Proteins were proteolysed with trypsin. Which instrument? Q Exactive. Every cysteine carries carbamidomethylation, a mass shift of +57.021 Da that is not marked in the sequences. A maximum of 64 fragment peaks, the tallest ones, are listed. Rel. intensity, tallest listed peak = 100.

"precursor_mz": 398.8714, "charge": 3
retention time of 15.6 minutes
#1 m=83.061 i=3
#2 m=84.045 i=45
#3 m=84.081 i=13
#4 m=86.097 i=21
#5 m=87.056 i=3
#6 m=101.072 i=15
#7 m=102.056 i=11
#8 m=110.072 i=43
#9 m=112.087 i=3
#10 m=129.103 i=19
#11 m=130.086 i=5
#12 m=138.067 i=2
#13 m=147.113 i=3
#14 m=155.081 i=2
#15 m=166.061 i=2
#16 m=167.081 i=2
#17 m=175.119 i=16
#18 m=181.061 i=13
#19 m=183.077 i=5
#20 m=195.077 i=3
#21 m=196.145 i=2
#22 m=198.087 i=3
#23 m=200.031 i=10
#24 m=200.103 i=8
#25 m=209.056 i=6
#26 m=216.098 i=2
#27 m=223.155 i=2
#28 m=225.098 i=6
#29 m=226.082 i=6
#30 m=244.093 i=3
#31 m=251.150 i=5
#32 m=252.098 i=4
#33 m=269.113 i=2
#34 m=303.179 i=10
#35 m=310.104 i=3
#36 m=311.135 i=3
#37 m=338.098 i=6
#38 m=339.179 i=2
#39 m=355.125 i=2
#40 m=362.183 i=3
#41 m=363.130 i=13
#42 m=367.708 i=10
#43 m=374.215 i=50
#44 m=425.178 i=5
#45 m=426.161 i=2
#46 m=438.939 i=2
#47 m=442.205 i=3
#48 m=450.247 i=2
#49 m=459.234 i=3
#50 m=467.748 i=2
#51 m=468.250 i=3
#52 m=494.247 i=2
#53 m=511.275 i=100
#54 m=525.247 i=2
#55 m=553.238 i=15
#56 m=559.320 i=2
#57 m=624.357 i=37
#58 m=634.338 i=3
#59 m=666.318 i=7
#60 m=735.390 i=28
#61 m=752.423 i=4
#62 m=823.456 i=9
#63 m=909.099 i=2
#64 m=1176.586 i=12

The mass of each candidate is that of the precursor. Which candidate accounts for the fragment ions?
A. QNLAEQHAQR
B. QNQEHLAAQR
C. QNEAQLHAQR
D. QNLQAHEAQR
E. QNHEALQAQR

QNEAQLHAQR, candidate C.

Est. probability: 0.99
Peak labels: 84.05 = Imm-E-H2O | 86.10 = Imm-L/I | 87.06 = Imm-N | 101.07 = a1 | 102.06 = Imm-E | 110.07 = Imm-H | 112.09 = Imm-R-NH3 | 175.12 = y1 | 200.10 = int(AQ) | 216.10 = int(NE-CO) | 223.16 = int(LH-CO) | 225.10 = b2-H2O | 226.08 = b2-NH3 | 244.09 = int(NE) | 251.15 = int(LH) | 303.18 = y2 | 355.13 = b3-NH3 | 374.22 = y3 | 425.18 = b4-H2O | 426.16 = b4-NH3 | 450.25 = int(AQLH) | 467.75 = y8-H2O++ | 494.25 = y4-NH3 | 511.28 = y4 | 553.24 = b5-H2O | 624.36 = y5 | 666.32 = b6-H2O | 735.39 = y6-NH3 | 752.42 = y6 | 823.46 = y7